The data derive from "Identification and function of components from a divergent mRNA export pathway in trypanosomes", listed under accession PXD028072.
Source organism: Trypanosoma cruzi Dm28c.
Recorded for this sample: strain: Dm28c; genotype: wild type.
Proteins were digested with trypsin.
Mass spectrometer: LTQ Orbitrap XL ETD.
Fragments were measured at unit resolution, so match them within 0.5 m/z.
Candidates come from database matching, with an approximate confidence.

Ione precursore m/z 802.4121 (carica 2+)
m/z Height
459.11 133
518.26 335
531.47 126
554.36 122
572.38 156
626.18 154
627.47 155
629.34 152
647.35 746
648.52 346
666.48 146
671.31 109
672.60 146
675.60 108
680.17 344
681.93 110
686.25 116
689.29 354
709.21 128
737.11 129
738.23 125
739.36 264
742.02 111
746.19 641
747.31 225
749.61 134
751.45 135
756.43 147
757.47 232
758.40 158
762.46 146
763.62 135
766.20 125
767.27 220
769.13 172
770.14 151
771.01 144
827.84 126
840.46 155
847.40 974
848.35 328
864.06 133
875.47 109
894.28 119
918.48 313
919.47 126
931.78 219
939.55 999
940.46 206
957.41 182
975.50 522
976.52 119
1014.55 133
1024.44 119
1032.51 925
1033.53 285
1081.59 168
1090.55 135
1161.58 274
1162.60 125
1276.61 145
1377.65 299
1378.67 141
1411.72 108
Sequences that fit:
- LITDEGGATVETELR 0.99
Modified residues: none
Chemical formula: C67H114N18O27
Explained intensity: 66%
Cleavages seen: 10 of 14
Species: Trypanosoma cruzi
Precursor neutral mass: 1602.810 Da
Stretches of unproven order: T9-V10, T12-R15
Marked peaks: 518.26 [y4], 647.35 [y5], 847.40 [y7], 918.48 [y8], 975.50 [y9], 1032.51 [y10], 1161.58 [y11], 1276.61 [y12], 1377.65 [y13], 689.29 [y13++], 746.19 [y14++], 572.38 [b5], 629.34 [b6], 686.25 [b7], 757.47 [b8], 957.41 [b10], 1014.55 [y10-H2O], 554.36 [b5-H2O], 739.36 [b8-H2O], 840.46 [b9-H2O], 939.55 [b10-H2O], 1411.72 [b14-H2O], 648.52 [y5 13C], 848.35 [y7 13C], 919.47 [y8 13C], 940.46 [b10-H2O 13C], 976.52 [y9 13C], 1033.53 [y10 13C], 1162.60 [y11 13C], 1378.67 [y13 13C]